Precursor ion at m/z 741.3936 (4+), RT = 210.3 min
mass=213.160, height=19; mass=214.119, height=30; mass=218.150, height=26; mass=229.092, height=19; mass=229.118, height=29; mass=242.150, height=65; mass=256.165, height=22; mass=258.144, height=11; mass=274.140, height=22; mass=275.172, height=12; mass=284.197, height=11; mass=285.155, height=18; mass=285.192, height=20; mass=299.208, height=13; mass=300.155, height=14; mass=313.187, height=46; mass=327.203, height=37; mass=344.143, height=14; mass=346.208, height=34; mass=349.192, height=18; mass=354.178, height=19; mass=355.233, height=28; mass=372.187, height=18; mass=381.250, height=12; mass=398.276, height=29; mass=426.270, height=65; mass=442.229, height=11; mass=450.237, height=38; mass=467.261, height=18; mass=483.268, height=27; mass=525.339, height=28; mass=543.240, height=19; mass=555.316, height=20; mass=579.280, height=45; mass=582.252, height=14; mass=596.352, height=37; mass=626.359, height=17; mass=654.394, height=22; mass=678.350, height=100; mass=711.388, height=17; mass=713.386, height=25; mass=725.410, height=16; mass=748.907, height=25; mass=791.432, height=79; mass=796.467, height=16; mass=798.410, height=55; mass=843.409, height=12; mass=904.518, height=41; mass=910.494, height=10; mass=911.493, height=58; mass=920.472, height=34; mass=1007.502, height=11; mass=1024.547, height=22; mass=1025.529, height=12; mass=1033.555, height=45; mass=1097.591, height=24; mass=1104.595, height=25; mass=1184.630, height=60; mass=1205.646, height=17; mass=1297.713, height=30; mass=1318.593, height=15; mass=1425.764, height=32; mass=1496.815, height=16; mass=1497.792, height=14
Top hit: VAAALVEAANNVDDLAGALSK(cm)LSDLHAQK, probability 0.75
Precursor neutral mass: 2961.545 Da
Fragment ions: {"275.172": "y(2) +QK", "346.208": "y(3) +A", "483.268": "y(4) +H", "596.352": "y(5) +L", "711.388": "y(6) +D", "798.410": "y(7) +S", "911.493": "y(8) +L", "1097.591": "y(9) +K(cm)", "1184.630": "y(10) +S", "1297.713": "y(11) +L", "1425.764": "y(13) +GA", "713.386": "y(13)²⁺", "1496.815": "y(14) +A", "748.907": "y(14)²⁺", "920.472": "y(17)²⁺ +DDL", "242.150": "b(3) +VAA", "313.187": "b(4) +A", "426.270": "b(5) +L", "525.339": "b(6) +V", "654.394": "b(7) +E", "725.410": "b(8) +A", "796.467": "b(9) +A", "910.494": "b(10) +N", "1024.547": "b(11) +N", "258.144": "y(2)-NH3", "1007.502": "b(11)-NH3", "285.192": "a(4)", "398.276": "a(5)", "213.160": "LV internal", "214.119": "NV internal", "229.092": "NN internal", "229.118": "VE internal", "256.165": "AAL internal", "274.140": "SK(cm) internal", "284.197": "ALV internal", "300.155": "VEA internal", "327.203": "AAAL internal", "344.143": "DDL internal", "355.233": "AALV internal"}

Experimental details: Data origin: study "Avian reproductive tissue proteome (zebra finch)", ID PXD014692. Sampled organism(s): Taeniopygia guttata. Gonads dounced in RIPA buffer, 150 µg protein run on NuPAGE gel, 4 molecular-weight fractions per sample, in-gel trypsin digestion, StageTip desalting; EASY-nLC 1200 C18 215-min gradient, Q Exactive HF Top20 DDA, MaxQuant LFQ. Conditions of this sample: run type: fraction series; extract: RIPA buffer protein extract, SDS-PAGE in-gel tryptic digest. The digesting enzyme was trypsin. Ions fragmented via HCD.